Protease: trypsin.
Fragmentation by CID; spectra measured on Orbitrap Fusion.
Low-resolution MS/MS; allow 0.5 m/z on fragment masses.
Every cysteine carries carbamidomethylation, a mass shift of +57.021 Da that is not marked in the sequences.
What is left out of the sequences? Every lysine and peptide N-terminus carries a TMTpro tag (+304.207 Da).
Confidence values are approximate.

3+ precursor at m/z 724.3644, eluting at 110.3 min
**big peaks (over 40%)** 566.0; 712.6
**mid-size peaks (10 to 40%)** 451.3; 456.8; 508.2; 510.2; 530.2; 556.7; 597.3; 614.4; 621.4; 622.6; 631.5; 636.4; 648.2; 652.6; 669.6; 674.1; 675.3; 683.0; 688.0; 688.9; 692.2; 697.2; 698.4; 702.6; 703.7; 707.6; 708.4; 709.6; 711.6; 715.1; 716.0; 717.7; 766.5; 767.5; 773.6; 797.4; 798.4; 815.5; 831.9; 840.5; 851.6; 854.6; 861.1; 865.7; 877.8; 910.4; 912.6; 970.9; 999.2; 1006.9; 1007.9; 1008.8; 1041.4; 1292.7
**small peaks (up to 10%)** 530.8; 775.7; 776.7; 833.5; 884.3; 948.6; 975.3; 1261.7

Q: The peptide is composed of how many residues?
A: Residues: 17.

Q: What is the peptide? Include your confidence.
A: {"AQTSYGFAMLAESPHTR": 0.99}

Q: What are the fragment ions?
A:
566.0	b8^2
797.4	y7
631.5	b9^2
597.3	y5
510.2	y4
688.0	b10^2
912.6	b6
910.4	y8
999.2	b16^2
798.4	y7 13C
1041.4	y9 or b7-H2O
675.3	b4-NH3
948.6	b15^2
1261.7	b9

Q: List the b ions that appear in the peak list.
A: b6, b8, b9, b10, b15 and b16.

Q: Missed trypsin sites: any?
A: The peptide contains none.

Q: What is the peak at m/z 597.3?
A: Peak at m/z 597.3, assigned y5: the last 5 residues (SPHTR), charge 1+.

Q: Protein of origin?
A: C2 calcium-dependent domain-containing protein 4C (C2CD4C, Q8TF44), residues 144 to 160.